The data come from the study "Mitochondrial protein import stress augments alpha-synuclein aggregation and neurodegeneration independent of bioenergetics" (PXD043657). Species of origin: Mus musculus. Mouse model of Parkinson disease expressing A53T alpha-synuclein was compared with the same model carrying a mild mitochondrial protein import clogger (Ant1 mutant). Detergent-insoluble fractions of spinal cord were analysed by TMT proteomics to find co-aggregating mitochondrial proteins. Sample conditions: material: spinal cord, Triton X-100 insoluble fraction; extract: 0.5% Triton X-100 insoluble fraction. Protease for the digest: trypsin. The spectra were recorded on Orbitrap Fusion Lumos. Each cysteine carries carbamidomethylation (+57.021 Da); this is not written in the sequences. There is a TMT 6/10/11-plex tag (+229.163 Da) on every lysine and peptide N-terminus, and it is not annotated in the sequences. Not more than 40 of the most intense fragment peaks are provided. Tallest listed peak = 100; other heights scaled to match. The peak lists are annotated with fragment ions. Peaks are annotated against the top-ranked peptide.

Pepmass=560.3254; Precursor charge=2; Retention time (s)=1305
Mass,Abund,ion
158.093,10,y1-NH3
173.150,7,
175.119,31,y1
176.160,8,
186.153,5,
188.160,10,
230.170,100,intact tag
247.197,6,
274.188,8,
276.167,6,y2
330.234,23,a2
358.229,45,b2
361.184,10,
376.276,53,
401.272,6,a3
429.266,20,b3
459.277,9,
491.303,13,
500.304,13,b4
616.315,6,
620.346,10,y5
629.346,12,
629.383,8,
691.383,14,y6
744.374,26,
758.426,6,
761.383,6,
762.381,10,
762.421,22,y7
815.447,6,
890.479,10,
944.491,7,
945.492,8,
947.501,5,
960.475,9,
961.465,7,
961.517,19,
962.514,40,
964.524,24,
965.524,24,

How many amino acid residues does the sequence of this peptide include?
Number of residues: 9.

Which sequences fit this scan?
AGAATSRTR (98%)

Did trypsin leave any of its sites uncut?
After R7; 1 in total.

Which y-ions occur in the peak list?
y1, y2, y5, y6 and y7.

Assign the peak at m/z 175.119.
The peak at m/z 175.119 is y1: the last residue (R), charge 1+.

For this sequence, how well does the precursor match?
+0.3 ppm, based on a calculated m/z of 560.3252.